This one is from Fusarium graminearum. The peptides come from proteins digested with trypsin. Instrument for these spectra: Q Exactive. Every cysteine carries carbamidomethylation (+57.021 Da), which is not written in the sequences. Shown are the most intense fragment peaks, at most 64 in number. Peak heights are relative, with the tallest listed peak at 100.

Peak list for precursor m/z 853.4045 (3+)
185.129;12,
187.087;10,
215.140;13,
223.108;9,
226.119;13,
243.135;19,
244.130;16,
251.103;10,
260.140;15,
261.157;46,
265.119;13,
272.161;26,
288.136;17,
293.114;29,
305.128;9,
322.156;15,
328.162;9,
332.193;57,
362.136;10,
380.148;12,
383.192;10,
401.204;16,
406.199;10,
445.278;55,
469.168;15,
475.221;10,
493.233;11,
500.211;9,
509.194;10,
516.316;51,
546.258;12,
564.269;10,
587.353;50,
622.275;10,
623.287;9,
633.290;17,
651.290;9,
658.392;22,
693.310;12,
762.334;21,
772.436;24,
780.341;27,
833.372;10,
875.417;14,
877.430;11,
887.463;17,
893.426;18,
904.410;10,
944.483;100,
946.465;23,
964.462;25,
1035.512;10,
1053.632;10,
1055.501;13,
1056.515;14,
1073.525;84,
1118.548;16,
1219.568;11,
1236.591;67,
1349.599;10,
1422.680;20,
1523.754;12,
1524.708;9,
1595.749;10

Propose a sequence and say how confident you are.
SAIESYELAATWYEGDNAAALANK (probable, 95%) / SAIEYSELAATWYEGDNAAALANK (unlikely, 5%)

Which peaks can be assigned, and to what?
m/z 185.129: int. AI
m/z 215.140: int. IE-CO
m/z 223.108: int. SY-CO
m/z 243.135: int. IE
m/z 244.130: y(2)-NH3+
m/z 251.103: int. SY
m/z 260.140: int. TW-CO
m/z 261.157: y(2)+
m/z 265.119: int. YE-CO
m/z 272.161: b(3)+
m/z 288.136: int. TW
m/z 293.114: int. YE
m/z 328.162: int. NAAA
m/z 332.193: y(3)+
m/z 362.136: int. ESY-H2O
m/z 380.148: int. ESY
m/z 383.192: b(4)-H2O+
m/z 401.204: b(4)+
m/z 406.199: int. YEL
m/z 445.278: y(4)+
m/z 493.233: int. IESY
m/z 516.316: y(5)+
m/z 587.353: y(6)+
m/z 633.290: b(6)-H2O+
m/z 658.392: y(7)+
m/z 762.334: b(7)-H2O+
m/z 772.436: y(8)+
m/z 780.341: b(7)+
m/z 875.417: b(8)-H2O+
m/z 887.463: y(9)+
m/z 893.426: b(8)+
m/z 944.483: y(10)+
m/z 946.465: b(9)-H2O+
m/z 964.462: b(9)+
m/z 1035.512: b(10)+
m/z 1055.501: y(11)-H2O+
m/z 1073.525: y(11)+
m/z 1118.548: b(11)-H2O+
m/z 1219.568: y(12)-NH3+
m/z 1236.591: y(12)+
m/z 1422.680: y(13)+

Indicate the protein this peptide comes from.
Vesicular-fusion protein sec17 (FUG_LOCUS356266, A0A4U9F9Y6, Gibberella zeae), residues 223 to 246.

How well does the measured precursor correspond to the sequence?
The mass error is -2.2 ppm, as the calculated m/z is 853.4064.